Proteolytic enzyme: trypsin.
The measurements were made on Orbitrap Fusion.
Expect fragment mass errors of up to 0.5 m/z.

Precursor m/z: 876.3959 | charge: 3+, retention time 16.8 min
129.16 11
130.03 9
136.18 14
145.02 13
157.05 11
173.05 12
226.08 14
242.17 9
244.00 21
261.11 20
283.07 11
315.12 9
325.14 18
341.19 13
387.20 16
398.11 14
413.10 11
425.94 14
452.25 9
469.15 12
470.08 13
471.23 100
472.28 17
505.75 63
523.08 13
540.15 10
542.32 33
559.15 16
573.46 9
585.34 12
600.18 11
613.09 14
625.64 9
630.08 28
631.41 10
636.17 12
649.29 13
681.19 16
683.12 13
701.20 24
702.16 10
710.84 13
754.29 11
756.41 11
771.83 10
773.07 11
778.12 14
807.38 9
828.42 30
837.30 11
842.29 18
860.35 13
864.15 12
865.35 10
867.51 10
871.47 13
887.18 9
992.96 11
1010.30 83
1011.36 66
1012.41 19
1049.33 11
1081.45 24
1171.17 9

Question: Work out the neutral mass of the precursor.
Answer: Taking the proton mass 1.00728 off the m/z and then multiplying by 3 gives 2626.166 Da.

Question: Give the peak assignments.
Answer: y2 (261.11), y4 (471.23), y5 (542.32), y8 (842.29), y10 (1010.30), y10²⁺ (505.75), y11 (1081.45), b2 (173.05), b3 (244.00), b4 (315.12), b6 (559.15), b7 (630.08), b8 (701.20), b10 (887.18), a2 (145.02), y4 13C (472.28), b8 13C (702.16), y10 13C (1011.36)

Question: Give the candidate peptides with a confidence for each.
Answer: TAAAEDAAADEDGPSSSAPANDAAPINK (prob. 99%)

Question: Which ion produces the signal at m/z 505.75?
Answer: mz=505.75; ion=y10²⁺; description=the last 10 residues (PANDAAPINK), charge 2+

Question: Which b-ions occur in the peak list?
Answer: b2, b3, b4, b6, b7, b8 and b10.

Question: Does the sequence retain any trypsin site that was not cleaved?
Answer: Count: 0.